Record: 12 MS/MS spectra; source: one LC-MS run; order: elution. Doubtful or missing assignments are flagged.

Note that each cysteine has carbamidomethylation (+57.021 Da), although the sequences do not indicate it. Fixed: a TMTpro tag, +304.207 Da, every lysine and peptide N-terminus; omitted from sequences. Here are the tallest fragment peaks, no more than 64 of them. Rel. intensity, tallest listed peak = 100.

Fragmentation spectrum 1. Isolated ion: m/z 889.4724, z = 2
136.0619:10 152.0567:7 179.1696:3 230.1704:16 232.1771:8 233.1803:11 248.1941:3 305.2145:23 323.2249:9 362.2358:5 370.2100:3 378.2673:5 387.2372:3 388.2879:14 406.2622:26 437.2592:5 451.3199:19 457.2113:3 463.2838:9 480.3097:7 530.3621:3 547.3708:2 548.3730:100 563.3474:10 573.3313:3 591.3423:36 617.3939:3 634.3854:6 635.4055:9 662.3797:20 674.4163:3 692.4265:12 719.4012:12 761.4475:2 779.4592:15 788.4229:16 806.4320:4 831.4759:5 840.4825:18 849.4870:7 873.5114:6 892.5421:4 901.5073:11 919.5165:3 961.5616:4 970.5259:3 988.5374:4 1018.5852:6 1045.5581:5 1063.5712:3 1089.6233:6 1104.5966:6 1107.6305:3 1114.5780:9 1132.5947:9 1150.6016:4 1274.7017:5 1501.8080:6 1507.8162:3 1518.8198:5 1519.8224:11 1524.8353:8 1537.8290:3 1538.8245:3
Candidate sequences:
  TGQAGS(+79.97)LSGSPK	probable
  TGQAGSLS(+79.97)GSPK	outside chance
Localization is not certain.
Modifications: phosphorylation on S6
Chemical formula: C60[13C]14H127N16[15N]4O27P
Precursor mass error: +1.9 ppm
Organism: Mus musculus
Annotated peaks under the best match:
mz,ion
548.3730,y2+
591.3423,b3+
406.2622,b1+
305.2145,intact tag
662.3797,b4+
451.3199,y1+
840.4825,prec-H3PO4++
788.4229,b6-H3PO4+
779.4592,y5+
719.4012,b5+
692.4265,y4+
901.5073,b7-H3PO4+
563.3474,a3+
1132.5947,b10-H3PO4+
463.2838,b2+
635.4055,y3+
1018.5852,y8-H3PO4+
634.3854,a4+
1089.6233,y9-H3PO4+
378.2673,a1+
1045.5581,b9-H3PO4+
1274.7017,y11-H3PO4+
892.5421,y6+
961.5616,y7-H3PO4+
988.5374,b8-H3PO4+
617.3939,y3-H2O+
674.4163,y4-H2O+
573.3313,b3-H2O+
530.3621,y2-H2O+
761.4475,y5-H2O+

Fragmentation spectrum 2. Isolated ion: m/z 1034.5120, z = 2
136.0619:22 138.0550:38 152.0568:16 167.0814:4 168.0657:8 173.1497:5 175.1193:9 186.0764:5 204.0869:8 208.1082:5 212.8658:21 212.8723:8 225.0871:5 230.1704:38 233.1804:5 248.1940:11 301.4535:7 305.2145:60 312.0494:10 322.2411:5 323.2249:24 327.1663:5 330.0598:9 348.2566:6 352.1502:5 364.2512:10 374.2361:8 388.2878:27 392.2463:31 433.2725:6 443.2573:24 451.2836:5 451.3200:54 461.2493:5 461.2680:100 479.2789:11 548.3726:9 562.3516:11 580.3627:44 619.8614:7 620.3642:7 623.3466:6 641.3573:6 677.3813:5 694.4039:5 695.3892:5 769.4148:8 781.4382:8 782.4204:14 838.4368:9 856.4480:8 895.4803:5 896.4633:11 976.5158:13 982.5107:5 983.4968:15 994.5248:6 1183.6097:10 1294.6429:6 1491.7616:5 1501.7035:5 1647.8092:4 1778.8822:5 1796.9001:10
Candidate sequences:
  SSPTQS(+79.97)LSNSN(+0.98)EK	probable
Modifications: phosphorylation on S6 and deamidation on N11
Chemical formula: C70[13C]14H141N18[15N]4O35P
Precursor mass error: +3.7 ppm
Organism: Mus musculus
Annotated peaks:
mz,ion
461.2680,b2-H2O+
305.2145,intact tag
451.3200,y1+
580.3627,y2+
392.2463,b1+
983.4968,y6+
782.4204,y4+
896.4633,y5+
479.2789,b2+
562.3516,y2-H2O+
364.2512,a1+
695.3892,y3+
327.1663,int PTQ
677.3813,b4+
451.2836,a2+
1491.7616,y11-H3PO4+

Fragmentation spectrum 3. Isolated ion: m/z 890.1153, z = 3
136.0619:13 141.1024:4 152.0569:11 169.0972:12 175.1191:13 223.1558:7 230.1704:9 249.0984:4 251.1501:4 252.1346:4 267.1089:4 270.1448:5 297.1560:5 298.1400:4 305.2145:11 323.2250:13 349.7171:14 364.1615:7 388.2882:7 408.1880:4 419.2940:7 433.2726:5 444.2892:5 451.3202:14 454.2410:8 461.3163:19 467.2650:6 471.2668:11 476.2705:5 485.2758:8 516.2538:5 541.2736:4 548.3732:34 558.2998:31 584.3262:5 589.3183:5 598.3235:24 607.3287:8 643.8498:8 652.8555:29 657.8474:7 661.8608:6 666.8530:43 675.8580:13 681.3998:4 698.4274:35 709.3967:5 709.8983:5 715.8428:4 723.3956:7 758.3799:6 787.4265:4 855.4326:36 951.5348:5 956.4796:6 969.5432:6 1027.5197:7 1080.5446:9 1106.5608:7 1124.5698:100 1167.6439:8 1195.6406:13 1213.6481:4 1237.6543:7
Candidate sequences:
  RPAS(+79.97)PSSPEHLPATPAESPAQR isolated at M+1	secure
Modifications: phosphorylation on S4
Chemical formula: C105[13C]7H181N32[15N]2O39P
Organism: Mus musculus
Annotated peaks:
mz,ion
1124.5698,y11+
666.8530,b10-H3PO4++
855.4326,y8+
698.4274,b4-H3PO4+
558.2998,y5+
598.3235,b9-H3PO4++
461.3163,b1+
349.7171,b4-H3PO4++
1195.6406,b9-H3PO4+
175.1191,y1+
169.0972,int PA
471.2668,y4+
305.2145,intact tag
454.2410,y4-NH3+
485.2758,b7-H3PO4++
723.3956,b11-H3PO4++
364.1615,int PEH
1237.6543,y12+
1027.5197,y10+
223.1558,int HL-CO
1106.5608,y11-H2O+
758.3799,y7+
956.4796,y9+
969.5432,b7-H3PO4+
297.1560,int PAQ
270.1448,int PAT
141.1024,int PA-CO
251.1501,int HL
715.8428,b10++
267.1089,int EH
249.0984,int EH-H2O
298.1400,int PAE
541.2736,y5-NH3+
252.1346,int PAT-H2O

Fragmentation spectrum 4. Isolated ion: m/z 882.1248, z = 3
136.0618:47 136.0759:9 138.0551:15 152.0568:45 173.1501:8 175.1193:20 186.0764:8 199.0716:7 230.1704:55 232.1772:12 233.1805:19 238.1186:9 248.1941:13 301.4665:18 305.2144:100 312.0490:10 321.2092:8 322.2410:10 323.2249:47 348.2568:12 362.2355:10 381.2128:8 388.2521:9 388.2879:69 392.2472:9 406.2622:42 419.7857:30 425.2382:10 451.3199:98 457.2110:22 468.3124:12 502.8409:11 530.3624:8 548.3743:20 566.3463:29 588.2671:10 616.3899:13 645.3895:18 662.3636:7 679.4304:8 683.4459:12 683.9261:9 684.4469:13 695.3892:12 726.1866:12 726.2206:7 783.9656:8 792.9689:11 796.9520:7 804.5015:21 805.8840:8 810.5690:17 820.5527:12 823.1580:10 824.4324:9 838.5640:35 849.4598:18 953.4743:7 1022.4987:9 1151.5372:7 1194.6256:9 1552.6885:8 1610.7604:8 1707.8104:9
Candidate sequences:
  TKPPPTYES(+79.97)EEEDK isolated at M+2	uncertain
  TKPPPTY(+79.97)ESEEEDK isolated at M+2	outside chance
  TKPPPT(+79.97)YESEEEDK isolated at M+2	outside chance
Localization is not certain.
Organism: Mus musculus
Annotated peaks under the best match:
mz,ion
305.2144,intact tag
451.3199,y1+
406.2622,b1+
838.5640,b2+
419.7857,b2++
566.3463,y2+
810.5690,a2+
820.5527,b2-H2O+
468.3124,b3++
695.3892,y3+
588.2671,int PPTYE
1022.4987,y6-H3PO4+
824.4324,y4+
136.0759,Imm-Y
1151.5372,y7-H3PO4+
953.4743,y5+

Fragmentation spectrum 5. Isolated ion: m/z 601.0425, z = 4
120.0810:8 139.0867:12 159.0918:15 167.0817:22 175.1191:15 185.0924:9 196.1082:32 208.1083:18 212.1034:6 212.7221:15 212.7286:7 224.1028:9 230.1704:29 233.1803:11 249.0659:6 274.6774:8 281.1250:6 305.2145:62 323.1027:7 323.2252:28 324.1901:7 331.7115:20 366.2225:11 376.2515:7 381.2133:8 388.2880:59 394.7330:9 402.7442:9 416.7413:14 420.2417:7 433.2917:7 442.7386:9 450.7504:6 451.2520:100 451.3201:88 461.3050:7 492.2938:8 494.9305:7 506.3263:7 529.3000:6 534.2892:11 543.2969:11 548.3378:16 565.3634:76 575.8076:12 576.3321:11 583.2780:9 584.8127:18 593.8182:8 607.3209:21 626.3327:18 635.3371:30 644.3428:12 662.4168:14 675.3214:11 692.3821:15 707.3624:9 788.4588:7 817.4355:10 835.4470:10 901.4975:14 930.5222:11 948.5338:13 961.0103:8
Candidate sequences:
  SRFHS(+79.97)PSTTWS(+79.97)PNK isolated at M+1	probable
Modifications: phosphorylation on S5 and phosphorylation on S11
Chemical formula: C88[13C]14H158N24[15N]4O34P2
Organism: Mus musculus
Annotated peaks:
mz,ion
451.2520,b5-H3PO4++
451.3201,y1+
565.3634,y2+
305.2145,intact tag
331.7115,y3++
159.0918,Imm-W
901.4975,b5-H3PO4+
416.7413,b4++
662.4168,y3+
644.3428,b9-H3PO4++
543.2969,b7-H3PO4++
366.2225,y4-H3PO4++
583.2780,b7-H2O++
120.0810,Imm-F
593.8182,b8-H3PO4++
274.6774,b2++

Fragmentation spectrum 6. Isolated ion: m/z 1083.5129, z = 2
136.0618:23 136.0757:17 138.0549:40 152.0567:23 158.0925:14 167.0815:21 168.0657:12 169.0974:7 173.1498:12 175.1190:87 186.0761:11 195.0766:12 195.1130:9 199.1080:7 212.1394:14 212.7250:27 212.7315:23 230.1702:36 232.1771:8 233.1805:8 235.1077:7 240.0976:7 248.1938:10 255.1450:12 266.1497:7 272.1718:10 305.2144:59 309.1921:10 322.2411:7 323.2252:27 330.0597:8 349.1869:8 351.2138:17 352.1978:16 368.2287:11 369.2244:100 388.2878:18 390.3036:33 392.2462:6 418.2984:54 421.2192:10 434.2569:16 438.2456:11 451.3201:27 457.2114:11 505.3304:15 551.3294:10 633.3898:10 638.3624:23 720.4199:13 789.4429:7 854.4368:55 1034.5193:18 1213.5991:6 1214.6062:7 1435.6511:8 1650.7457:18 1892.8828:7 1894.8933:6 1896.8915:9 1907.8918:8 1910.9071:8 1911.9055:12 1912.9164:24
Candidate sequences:
  LSQSSYQDSESLS(+79.97)PPR isolated at M+1	probable
Modifications: phosphorylation on S13
Chemical formula: C82[13C]7H143N22[15N]2O36P
Organism: Mus musculus
Annotated peaks:
mz,ion
369.2244,y3+
175.1190,y1+
305.2144,intact tag
854.4368,y8-H3PO4+
418.2984,b1+
390.3036,a1+
638.3624,y6-H3PO4+
351.2138,y3-H2O+
136.0757,Imm-Y
352.1978,y3-NH3+
505.3304,b2+
158.0925,y1-NH3+
720.4199,b4+
255.1450,y2-NH3+
438.2456,y4-H3PO4+
272.1718,y2+
633.3898,b3+
551.3294,y5-H3PO4+
195.1130,int PP
1214.6062,b8+ iso1
789.4429,b5-H2O+
1213.5991,b8+

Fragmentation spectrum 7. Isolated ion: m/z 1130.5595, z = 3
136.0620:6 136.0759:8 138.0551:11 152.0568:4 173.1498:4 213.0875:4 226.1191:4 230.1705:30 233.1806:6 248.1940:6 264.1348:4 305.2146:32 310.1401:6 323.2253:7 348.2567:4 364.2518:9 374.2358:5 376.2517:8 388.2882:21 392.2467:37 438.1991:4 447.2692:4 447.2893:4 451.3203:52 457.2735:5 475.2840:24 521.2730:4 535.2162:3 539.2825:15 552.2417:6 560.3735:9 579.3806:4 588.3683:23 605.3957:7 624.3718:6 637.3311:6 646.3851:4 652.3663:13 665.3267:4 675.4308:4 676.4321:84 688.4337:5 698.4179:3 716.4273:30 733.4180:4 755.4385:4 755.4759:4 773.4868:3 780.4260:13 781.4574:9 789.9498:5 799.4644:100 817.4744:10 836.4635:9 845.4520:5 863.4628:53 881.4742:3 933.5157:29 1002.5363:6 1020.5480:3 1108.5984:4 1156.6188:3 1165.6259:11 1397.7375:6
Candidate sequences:
  SM(+15.99)LQT(+79.97)PPDQNLSGS(+79.97)KSPCPQK isolated at M+1	uncertain
  SM(+15.99)LQT(+79.97)PPDQNLSGSKS(+79.97)PCPQK isolated at M+1	outside chance
  SM(+15.99)LQTPPDQNLS(+79.97)GS(+79.97)KSPCPQK isolated at M+1	outside chance
  SM(+15.99)LQT(+79.97)PPDQNLS(+79.97)GSKSPCPQK isolated at M+1	outside chance
Localization is not certain.
Organism: Mus musculus
Annotated peaks under the best match:
mz,ion
676.4321,y3+
863.4628,b5-H3PO4+
451.3203,y1+
392.2467,b1+
305.2146,intact tag
716.4273,b4-CH4SO+
933.5157,y5+
475.2840,b2-CH4SO+
588.3683,b3-CH4SO+
539.2825,b2+
780.4260,b4+
652.3663,b3+
1165.6259,y16-H3PO4++
364.2518,a1+
836.4635,y4+
552.2417,int PPDQN
310.1401,int PPD
624.3718,a3+
1002.5363,y6-H2O+
789.9498,y9-H3PO4++
665.3267,int PPDQNL
521.2730,b2-H2O+
579.3806,y2+
226.1191,int PQ
213.0875,int PD
438.1991,int PPDQ
1020.5480,y6+

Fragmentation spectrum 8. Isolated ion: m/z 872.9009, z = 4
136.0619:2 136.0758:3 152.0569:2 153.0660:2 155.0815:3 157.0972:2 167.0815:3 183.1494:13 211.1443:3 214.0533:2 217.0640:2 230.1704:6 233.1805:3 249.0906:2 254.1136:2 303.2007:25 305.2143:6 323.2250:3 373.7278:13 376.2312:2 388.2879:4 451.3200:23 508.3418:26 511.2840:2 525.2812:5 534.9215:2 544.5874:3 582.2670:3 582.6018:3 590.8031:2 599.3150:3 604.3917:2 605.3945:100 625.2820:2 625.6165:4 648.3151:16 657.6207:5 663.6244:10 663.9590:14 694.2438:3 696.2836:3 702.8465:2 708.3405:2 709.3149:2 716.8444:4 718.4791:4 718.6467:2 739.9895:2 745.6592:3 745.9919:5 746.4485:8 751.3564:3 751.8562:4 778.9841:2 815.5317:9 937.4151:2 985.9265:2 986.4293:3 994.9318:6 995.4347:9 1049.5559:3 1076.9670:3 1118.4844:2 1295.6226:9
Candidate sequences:
  GRLDSSEMDHS(+79.97)ENEDYTM(+15.99)SSPLPGK isolated at M+2	probable
Modifications: phosphorylation on S11 and oxidation on M18
Chemical formula: C129[13C]14H227N34[15N]4O56PS2
Organism: Mus musculus
Annotated peaks:
mz,ion
605.3945,y3+
508.3418,y2+
303.2007,y3++
451.3200,y1+
648.3151,b9++
183.1494,int PL-CO
373.7278,b4++
815.5317,y5+
1295.6226,b9+
995.4347,b15-H3PO4++ iso1
746.4485,b4+
305.2143,intact tag
994.9318,b15-H3PO4++
525.2812,b7++
716.8444,b10++
718.4791,y4+
751.8562,b11-H3PO4++ iso1
211.1443,int PL
696.2836,b15+++
136.0758,Imm-Y
751.3564,b11-H3PO4++
1049.5559,b7+
155.0815,int PG
249.0906,int TM(+15.99)
937.4151,b14-H3PO4++
590.8031,b8++

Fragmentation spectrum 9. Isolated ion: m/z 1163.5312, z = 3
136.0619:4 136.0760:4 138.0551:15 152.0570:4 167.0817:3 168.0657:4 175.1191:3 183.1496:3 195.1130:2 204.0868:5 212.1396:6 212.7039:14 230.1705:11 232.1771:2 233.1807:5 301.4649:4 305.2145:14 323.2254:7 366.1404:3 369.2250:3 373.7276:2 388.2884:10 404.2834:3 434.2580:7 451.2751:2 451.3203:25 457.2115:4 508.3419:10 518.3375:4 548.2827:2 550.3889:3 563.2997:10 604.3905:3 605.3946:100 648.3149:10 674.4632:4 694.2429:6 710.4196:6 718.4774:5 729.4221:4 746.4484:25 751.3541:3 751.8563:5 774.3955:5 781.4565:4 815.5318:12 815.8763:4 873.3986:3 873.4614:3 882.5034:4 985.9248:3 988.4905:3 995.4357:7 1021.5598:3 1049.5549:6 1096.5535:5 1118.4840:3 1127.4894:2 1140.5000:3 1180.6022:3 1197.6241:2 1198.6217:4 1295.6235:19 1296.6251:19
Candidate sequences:
  GRLDSSEMDHS(+79.97)ENEDYTM(+15.99)SSPLPGK isolated at M+2	uncertain
  GRLDSSEMDHS(+79.97)EN(+0.98)EDYTM(+15.99)SSPLPGK isolated at M+1	uncertain
Either deamidation, or the instrument picked a heavier isotope.
Organism: Mus musculus
Annotated peaks under the best match:
mz,ion
605.3946,y3+
451.3203,y1+
746.4484,b4+
1296.6251,b9+ iso1
1295.6235,b9+
305.2145,intact tag
815.5318,y5+
508.3419,y2+
648.3149,b9++
1049.5549,b7+
751.8563,b11-H3PO4++ iso1
718.4774,y4+
136.0760,Imm-Y
729.4221,b4-NH3+
815.8763,b12-H3PO4++
518.3375,b2+
1180.6022,b8+
751.3541,b11-H3PO4++
1021.5598,a7+
373.7276,b4++

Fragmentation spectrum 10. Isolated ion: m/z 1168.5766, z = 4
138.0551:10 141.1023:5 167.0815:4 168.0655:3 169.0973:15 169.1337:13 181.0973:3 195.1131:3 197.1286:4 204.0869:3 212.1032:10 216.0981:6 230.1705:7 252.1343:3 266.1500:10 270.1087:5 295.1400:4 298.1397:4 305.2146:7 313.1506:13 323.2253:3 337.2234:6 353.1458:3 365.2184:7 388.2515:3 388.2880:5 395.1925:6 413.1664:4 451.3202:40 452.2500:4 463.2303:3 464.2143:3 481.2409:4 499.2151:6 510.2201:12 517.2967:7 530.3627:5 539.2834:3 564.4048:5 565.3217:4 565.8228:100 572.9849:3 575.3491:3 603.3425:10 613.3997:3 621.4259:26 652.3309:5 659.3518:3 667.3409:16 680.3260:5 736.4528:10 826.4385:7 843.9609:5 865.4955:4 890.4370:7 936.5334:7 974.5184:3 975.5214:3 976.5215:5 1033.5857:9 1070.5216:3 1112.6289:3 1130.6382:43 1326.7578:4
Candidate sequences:
  M(+15.99)SQPGS(+79.97)PS(+79.97)PKTPTPSTPGDTQPN(+0.98)TPAPVPPAEDGIK	outside chance
  M(+15.99)SQPGS(+79.97)PS(+79.97)PKTPTPSTPGDTQPNTPAPVPPAEDGIK isolated at M+1	outside chance
  M(+15.99)SQPGS(+79.97)PSPKTPTPSTPGDTQPNT(+79.97)PAPVPPAEDGIK isolated at M+1	outside chance
  M(+15.99)SQPGS(+79.97)PS(+79.97)PKTPTPSTPGDTQ(+0.98)PNTPAPVPPAEDGIK	outside chance
Annotated peaks under the best match:
mz,ion
565.8228,y8++
1130.6382,y8+
451.3202,y1+
621.4259,y3+
667.3409,b3+
169.0973,int PA
169.1337,int PV-CO
313.1506,int SQP
510.2201,int PPAED
736.4528,y4+
266.1500,int PAP
603.3425,b3-CH4SO+
1033.5857,y7+
890.4370,b6-H3PO4+
517.2967,y7++
305.2146,intact tag
365.2184,int PAPV
936.5334,y6+
499.2151,int PGDTQ
395.1925,int PPAE
216.0981,int SQ
141.1023,int PA-CO
530.3627,int PK
270.1087,int PGD
564.4048,y2+
197.1286,int PV
865.4955,y5+
452.2500,b1+
295.1400,int SQP-H2O
298.1397,int PAE
1326.7578,y10+
413.1664,int PAED
1112.6289,y8-H2O+
195.1131,int PP
539.2834,b2+

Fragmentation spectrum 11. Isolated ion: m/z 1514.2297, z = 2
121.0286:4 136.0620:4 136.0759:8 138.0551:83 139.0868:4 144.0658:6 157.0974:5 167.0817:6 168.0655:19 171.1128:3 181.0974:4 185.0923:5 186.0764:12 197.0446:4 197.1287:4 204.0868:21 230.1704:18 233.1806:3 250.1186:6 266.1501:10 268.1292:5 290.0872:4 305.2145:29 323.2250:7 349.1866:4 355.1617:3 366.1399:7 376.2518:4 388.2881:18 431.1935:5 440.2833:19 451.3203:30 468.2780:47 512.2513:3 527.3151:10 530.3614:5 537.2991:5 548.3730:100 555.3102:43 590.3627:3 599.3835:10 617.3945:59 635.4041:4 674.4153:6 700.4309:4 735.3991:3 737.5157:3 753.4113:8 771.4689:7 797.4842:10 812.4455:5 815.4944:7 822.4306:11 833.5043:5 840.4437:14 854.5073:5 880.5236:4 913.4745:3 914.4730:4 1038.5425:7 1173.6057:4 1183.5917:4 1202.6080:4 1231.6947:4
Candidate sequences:
  YSPTSPTYS(+79.97)PTSPVYTPTS(+79.97)PK isolated at M+1	outside chance
  YSPTSPTYSPTS(+79.97)PVYTPTS(+79.97)PK isolated at M+1	outside chance
  YSPTSPTYS(+79.97)PTSPVYT(+79.97)PTSPK isolated at M+1	outside chance
  YSPTSPTYSPTSPVYT(+79.97)PTS(+79.97)PK isolated at M+1	outside chance
Localization is not certain.
Annotated peaks under the best match:
mz,ion
548.3730,y2+
617.3945,y3-H3PO4+
468.2780,b1+
555.3102,b2+
451.3203,y1+
305.2145,intact tag
440.2833,a1+
840.4437,b5+
822.4306,b5-H2O+
527.3151,a2+
136.0759,Imm-Y
753.4113,b4+
815.4944,y5-H3PO4+
1038.5425,b7+
167.0817,int SP-H2O
812.4455,a5+
530.3614,y2-H2O+
537.2991,b2-H2O+
185.0923,int SP
157.0974,int SP-CO
197.1287,int PV
914.4730,y5+ iso1
1183.5917,b8-H2O+
913.4745,y5+
735.3991,b4-H2O+

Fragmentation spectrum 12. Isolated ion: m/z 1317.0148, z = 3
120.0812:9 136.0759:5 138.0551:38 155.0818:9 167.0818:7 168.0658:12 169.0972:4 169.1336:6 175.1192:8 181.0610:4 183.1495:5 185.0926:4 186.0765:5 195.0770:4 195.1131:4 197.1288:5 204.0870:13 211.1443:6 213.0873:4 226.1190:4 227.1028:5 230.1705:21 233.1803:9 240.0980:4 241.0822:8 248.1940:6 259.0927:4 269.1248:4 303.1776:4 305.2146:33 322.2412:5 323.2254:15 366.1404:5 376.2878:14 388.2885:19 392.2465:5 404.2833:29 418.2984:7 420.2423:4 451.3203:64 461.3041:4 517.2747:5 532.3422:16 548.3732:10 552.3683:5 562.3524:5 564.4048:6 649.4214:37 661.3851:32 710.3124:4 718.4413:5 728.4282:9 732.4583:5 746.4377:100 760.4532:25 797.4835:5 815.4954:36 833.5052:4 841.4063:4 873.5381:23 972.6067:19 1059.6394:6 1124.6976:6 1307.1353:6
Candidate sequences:
  VQEVLVSAEEETEHPGNSATEALPLVPS(+79.97)PTK isolated at M+2	probable
Modifications: phosphorylation on S28
Chemical formula: C157[13C]14H279N38[15N]4O61P
Organism: Mus musculus
Annotated peaks:
mz,ion
451.3203,y1+
649.4214,y3+
815.4954,y5-H3PO4+
305.2146,intact tag
661.3851,b3+
404.2833,b1+
760.4532,b4+
873.5381,b5+
972.6067,b6+
532.3422,b2+
376.2878,a1+
1124.6976,y8-H3PO4+
1059.6394,b7+
732.4583,a4+
718.4413,y4-H3PO4+
552.3683,y2+
269.1248,int PGN

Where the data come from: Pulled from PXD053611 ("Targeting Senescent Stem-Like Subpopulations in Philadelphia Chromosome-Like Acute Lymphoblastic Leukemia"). Organism: Mus musculus. Recorded for this sample: run type: fraction series; material: leukemia cells from xenograft; health: CRLF2-rearranged Ph-like B-cell acute lymphoblastic leukemia; treatment: ruxolitinib in vivo; extract: TiO2 phosphopeptide enrichment; mixed channels: ruxolitinib 0, 3, 7, 28, 56 days in two xenograft models; fraction: 17. Protease used: trypsin. Acquired on Q Exactive HF with HCD.